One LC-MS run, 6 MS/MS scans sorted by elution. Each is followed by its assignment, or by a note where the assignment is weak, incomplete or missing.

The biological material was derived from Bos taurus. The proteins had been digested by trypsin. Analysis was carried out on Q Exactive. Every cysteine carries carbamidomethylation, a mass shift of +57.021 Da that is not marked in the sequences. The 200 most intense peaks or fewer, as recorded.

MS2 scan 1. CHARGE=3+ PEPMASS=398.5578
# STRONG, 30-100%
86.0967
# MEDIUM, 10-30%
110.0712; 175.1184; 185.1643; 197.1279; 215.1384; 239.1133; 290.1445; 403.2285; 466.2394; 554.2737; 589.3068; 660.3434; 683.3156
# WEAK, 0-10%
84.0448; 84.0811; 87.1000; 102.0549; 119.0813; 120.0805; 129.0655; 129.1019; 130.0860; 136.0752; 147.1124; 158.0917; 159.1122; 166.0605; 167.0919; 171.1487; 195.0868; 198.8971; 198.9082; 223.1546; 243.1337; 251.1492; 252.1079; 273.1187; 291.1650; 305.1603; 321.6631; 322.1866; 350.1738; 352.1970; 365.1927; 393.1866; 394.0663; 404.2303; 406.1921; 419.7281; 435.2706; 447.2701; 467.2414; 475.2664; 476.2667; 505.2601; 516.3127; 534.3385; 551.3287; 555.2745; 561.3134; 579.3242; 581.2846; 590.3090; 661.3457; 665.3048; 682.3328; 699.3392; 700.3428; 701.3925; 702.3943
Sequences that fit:
* EIIHNALIDR [0.99]
Elemental formula: C52H88N16O16
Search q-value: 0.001
From protein: Tumor necrosis factor alpha-induced protein 3 (TNFAIP3, E1BKC3)
Order not shown by the fragments: E1-I2, N5-A6
Annotation:
* 175.1184 = y1 +R
* 290.1445 = y2 +D
* 403.2285 = y3 +I
* 516.3127 = y4 +L
* 701.3925 = y6 +NA
* 419.7281 = y7++ +H
* 243.1337 = b2 +EI
* 158.0917 = y1-NH3
* 273.1187 = y2-NH3
* 475.2664 = b4-H2O
* 589.3068 = b5-H2O
* 660.3434 = b6-H2O
* 102.0549 = a1
* 215.1384 = a2
* 223.1546 = int IH-CO
* 251.1492 = int IH
* 252.1079 = int HN
* 365.1927 = int IHN
* 84.0448 = imm E-H2O
* 86.0967 = imm L/I
* 110.0712 = imm H
* 87.1000 = imm L/I isotope
* 404.2303 = y3 isotope
* 476.2667 = b4-H2O isotope
* 590.3090 = b5-H2O isotope
* 661.3457 = b6-H2O isotope
* 702.3943 = y6 isotope

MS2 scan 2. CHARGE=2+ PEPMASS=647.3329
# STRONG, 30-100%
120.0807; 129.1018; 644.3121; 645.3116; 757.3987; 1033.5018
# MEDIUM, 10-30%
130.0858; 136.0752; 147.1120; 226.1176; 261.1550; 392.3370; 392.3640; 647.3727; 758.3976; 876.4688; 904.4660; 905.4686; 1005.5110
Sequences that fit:
* FLQPTWPYNK [0.90]
Elemental formula: C64H88N14O15
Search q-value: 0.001
From protein: Vacuolar protein sorting 13 homolog B (VPS13B, A0A3Q1MEI1)
Order not shown by the fragments: F1-L2, P4-Y8
Annotation:
* 147.1120 = y1 +K
* 905.4686 = y7
* 261.1550 = b2 +FL
* 1033.5018 = b8
* 129.1018 = y1-H2O
* 130.0858 = y1-NH3
* 120.0807 = imm F
* 136.0752 = imm Y

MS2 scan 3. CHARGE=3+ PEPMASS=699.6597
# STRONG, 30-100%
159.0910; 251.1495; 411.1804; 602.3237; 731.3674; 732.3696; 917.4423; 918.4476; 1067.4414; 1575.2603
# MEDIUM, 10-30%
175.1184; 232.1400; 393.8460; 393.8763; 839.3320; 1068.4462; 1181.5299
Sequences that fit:
* LHCPSEDLDLWEEQLGR [0.99]
Elemental formula: C90H137N25O31S
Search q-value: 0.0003
From protein: PH and SEC7 domain-containing protein 4 (PSD4, A0AAA9T2P1)
Order not shown by the fragments: L1-H2, P4-D7, L8-D9, E13-L15
Annotation:
* 175.1184 = y1 +R
* 232.1400 = y2 +G
* 602.3237 = y5 +EQL
* 731.3674 = y6 +E
* 917.4423 = y7 +W
* 251.1495 = b2 +LH
* 411.1804 = b3 +C
* 839.3320 = b7
* 1067.4414 = b9 +LD
* 159.0910 = imm W
* 732.3696 = y6 isotope
* 918.4476 = y7 isotope
* 1068.4462 = b9 isotope

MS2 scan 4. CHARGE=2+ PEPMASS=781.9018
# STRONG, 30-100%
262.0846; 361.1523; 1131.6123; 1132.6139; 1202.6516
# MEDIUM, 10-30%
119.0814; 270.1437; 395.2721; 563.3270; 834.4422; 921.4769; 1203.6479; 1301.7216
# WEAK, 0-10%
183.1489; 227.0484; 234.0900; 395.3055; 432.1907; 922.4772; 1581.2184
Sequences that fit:
* NM(ox)VAVQEVISSLEK [0.60]
* something unlisted [0.40]
Annotation:
* 1131.6123 = y10
* 1202.6516 = y11 +A
* 1301.7216 = y12 +V
* 262.0846 = b2 +NM(ox)
* 361.1523 = b3 +V
* 432.1907 = b4 +A
* 234.0900 = a2
* 1132.6139 = y10 isotope
* 1203.6479 = y11 isotope

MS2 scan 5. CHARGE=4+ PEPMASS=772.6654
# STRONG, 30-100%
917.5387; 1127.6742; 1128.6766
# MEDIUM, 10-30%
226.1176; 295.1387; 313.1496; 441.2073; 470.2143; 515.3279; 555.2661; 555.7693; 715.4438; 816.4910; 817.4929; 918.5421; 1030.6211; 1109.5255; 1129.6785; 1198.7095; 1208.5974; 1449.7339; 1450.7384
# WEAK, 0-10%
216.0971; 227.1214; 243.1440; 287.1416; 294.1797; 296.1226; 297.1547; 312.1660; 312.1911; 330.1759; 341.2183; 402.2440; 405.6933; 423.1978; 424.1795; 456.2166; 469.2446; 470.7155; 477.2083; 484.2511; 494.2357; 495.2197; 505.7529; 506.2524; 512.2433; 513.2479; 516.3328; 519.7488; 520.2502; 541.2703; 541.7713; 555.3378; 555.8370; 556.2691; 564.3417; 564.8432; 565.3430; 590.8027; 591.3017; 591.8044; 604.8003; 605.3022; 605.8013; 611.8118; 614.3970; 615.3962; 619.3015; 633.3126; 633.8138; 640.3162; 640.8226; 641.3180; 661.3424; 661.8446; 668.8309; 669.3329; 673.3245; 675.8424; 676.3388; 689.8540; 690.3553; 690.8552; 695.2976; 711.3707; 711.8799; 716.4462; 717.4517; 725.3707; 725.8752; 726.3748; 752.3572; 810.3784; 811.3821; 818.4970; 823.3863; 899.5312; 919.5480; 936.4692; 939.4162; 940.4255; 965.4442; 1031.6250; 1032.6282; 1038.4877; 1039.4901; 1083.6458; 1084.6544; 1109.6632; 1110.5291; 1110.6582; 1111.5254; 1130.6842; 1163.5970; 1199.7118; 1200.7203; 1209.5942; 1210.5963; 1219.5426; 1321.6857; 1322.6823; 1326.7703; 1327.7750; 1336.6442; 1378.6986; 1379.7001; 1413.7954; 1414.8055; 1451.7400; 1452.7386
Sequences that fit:
* (ac)-MIKEEHEVAVLGAPQSQAPLTTTVINIR [0.99]
Elemental formula: C135H227N37O43S
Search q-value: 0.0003
Order not shown by the fragments: M1-I2, K3-E5, P14-Q15, N26-R28
Annotation:
* 402.2440 = y3 +NIR
* 515.3279 = y4 +I
* 614.3970 = y5 +V
* 715.4438 = y6 +T
* 816.4910 = y7 +T
* 917.5387 = y8 +T
* 1030.6211 = y9 +L
* 1127.6742 = y10 +P
* 564.3417 = y10++
* 1198.7095 = y11 +A
* 1326.7703 = y12 +Q
* 1413.7954 = y13 +S
* 287.1416 = b2 +(ac)-MI
* 673.3245 = b5 +KEE
* 810.3784 = b6 +H
* 405.6933 = b6++
* 939.4162 = b7 +E
* 470.2143 = b7++
* 1038.4877 = b8 +V
* 519.7488 = b8++
* 1109.5255 = b9 +A
* 555.2661 = b9++
* 1208.5974 = b10 +V
* 604.8003 = b10++
* 1321.6857 = b11 +L
* 661.3424 = b11++
* 1378.6986 = b12 +G
* 689.8540 = b12++
* 1449.7339 = b13 +A
* 725.3707 = b13++
* 899.5312 = y8-H2O
* 1109.6632 = y10-H2O
* 1110.6582 = y10-NH3
* 555.3378 = y10-H2O++
* 936.4692 = b17-H2O++
* 216.0971 = int QS
* 226.1176 = int PQ
* 294.1797 = int PLT-H2O
* 295.1387 = int PQS-H2O
* 297.1547 = int APQ
* 312.1911 = int PLT
* 313.1496 = int PQS
* 341.2183 = int INI
* 441.2073 = int PQSQ
* 495.2197 = int EHEV
* 512.2433 = int PQSQA
* 227.1214 = int PQ isotope
* 470.7155 = b7++ isotope
* 513.2479 = int PQSQA isotope
* 516.3328 = y4 isotope
* 520.2502 = b8++ isotope
* 555.7693 = b9++ isotope
* 555.8370 = y10-H2O++ isotope
* 556.2691 = b9++ 2nd isotope
* 564.8432 = y10++ isotope
* 565.3430 = y10++ 2nd isotope
* 605.3022 = b10++ isotope
* 605.8013 = b10++ 2nd isotope
* 615.3962 = y5 isotope
* 661.8446 = b11++ isotope
* 690.3553 = b12++ isotope
* 690.8552 = b12++ 2nd isotope
* 716.4462 = y6 isotope
* 717.4517 = y6 2nd isotope
* 725.8752 = b13++ isotope
* 726.3748 = b13++ 2nd isotope
* 811.3821 = b6 isotope
* 817.4929 = y7 isotope
* 818.4970 = y7 2nd isotope
* 918.5421 = y8 isotope
* 919.5480 = y8 2nd isotope
* 940.4255 = b7 isotope
* 1031.6250 = y9 isotope
* 1032.6282 = y9 2nd isotope
* 1039.4901 = b8 isotope
* 1110.5291 = b9 isotope
* 1111.5254 = b9 2nd isotope
* 1128.6766 = y10 isotope
* 1129.6785 = y10 2nd isotope
* 1130.6842 = y10 3rd isotope
* 1199.7118 = y11 isotope
* 1200.7203 = y11 2nd isotope
* 1209.5942 = b10 isotope
* 1210.5963 = b10 2nd isotope
* 1322.6823 = b11 isotope
* 1327.7750 = y12 isotope
* 1379.7001 = b12 isotope
* 1414.8055 = y13 isotope
* 1450.7384 = b13 isotope
* 1451.7400 = b13 2nd isotope
* 1452.7386 = b13 3rd isotope

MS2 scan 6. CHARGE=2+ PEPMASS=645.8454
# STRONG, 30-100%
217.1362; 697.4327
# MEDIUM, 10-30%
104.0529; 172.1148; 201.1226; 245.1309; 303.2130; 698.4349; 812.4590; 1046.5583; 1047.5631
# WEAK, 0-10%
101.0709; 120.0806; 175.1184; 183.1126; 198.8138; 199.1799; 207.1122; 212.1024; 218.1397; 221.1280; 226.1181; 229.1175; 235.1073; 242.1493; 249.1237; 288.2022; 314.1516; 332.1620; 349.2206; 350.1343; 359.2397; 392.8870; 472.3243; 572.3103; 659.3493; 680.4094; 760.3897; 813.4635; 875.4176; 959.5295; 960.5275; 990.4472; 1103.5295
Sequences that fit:
* MLSFDPQLALR [0.99]
Elemental formula: C58H95N15O16S
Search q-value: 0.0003
From protein: MHC class II DQA (BoLA-DQA, O98262)
Order not shown by the fragments: M1-L2, P6-Q7
Annotation:
* 175.1184 = y1 +R
* 288.2022 = y2 +L
* 359.2397 = y3 +A
* 472.3243 = y4 +L
* 697.4327 = y6 +PQ
* 349.2206 = y6++
* 812.4590 = y7 +D
* 959.5295 = y8 +F
* 1046.5583 = y9 +S
* 245.1309 = b2 +ML
* 332.1620 = b3 +S
* 680.4094 = y6-NH3
* 314.1516 = b3-H2O
* 217.1362 = a2
* 183.1126 = int LS-H2O
* 201.1226 = int LS
* 207.1122 = int SF-CO
* 226.1181 = int PQ
* 235.1073 = int SF
* 242.1493 = int QL
* 350.1343 = int SFD
* 101.0709 = imm Q
* 104.0529 = imm M
* 120.0806 = imm F
* 218.1397 = a2 isotope
* 698.4349 = y6 isotope
* 813.4635 = y7 isotope
* 960.5275 = y8 isotope
* 1047.5631 = y9 isotope
Probably co-isolated: EVLLQTFLDDTSPGDKR, charge 3, m/z 645.33; its peaks: b2 229.1175, y2 303.2130, y5 572.3103, y6 659.3493, y7 760.3897, y8 875.4176, y9 990.4472, y10 1103.5295